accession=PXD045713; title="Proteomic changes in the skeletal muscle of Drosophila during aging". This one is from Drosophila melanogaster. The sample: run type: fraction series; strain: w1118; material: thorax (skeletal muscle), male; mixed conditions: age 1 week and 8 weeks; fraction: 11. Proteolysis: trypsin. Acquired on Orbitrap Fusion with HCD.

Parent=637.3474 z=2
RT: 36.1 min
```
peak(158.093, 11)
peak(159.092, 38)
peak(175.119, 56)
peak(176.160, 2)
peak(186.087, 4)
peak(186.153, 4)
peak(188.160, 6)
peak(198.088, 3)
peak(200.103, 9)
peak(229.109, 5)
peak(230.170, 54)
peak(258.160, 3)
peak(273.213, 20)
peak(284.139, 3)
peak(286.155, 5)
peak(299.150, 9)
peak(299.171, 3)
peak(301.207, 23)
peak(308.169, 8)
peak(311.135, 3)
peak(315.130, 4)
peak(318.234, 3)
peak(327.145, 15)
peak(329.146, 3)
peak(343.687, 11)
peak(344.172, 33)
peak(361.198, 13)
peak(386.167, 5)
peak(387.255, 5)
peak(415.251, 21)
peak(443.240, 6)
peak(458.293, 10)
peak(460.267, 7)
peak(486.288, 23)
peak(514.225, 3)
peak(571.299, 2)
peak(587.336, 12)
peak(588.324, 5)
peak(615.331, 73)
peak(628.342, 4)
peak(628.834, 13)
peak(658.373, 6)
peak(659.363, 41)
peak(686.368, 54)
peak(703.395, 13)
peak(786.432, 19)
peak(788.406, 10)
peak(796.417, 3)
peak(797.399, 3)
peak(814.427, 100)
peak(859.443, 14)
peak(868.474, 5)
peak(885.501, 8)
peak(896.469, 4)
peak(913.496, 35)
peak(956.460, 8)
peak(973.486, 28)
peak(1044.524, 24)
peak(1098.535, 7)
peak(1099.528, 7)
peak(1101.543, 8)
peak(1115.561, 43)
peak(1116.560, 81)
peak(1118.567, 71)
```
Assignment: [TMT6plex]-ANAEAQVWR 0.99
Modified residues: a TMT 6/10/11-plex tag on the N-terminus
Elemental formula: C53[13C]4H89N16[15N]O16
Theoretical neutral mass: 1272.6778 Da
Precursor neutral mass: 1272.680 Da
Marked peaks: 158.093 -> y1-NH3; 159.092 -> Imm-W; 175.119 -> y1; 186.087 -> int NA; 200.103 -> int AQ; 230.170 -> whole tag; 273.213 -> a1; 286.155 -> y4-NH3++; 299.171 -> int AQV; 301.207 -> b1; 311.135 -> int EAQ-H2O; 315.130 -> int NAE; 329.146 -> int EAQ; 344.172 -> y2-NH3; 361.198 -> y2; 386.167 -> int NAEA; 387.255 -> a2; 415.251 -> b2; 443.240 -> y3-NH3; 458.293 -> a3; 460.267 -> y3; 486.288 -> b3; 571.299 -> y4-NH3; 587.336 -> a4; 588.324 -> y4; 615.331 -> b4; 628.342 -> precursor-H2O++; 628.834 -> precursor-NH3++; 658.373 -> a5; 659.363 -> y5; 686.368 -> b5; 786.432 -> a6; 788.406 -> y6; 796.417 -> b6-H2O; 797.399 -> b6-NH3; 814.427 -> b6; 859.443 -> y7; 885.501 -> a7; 896.469 -> b7-NH3; 913.496 -> b7; 956.460 -> y8-NH3; 973.486 -> y8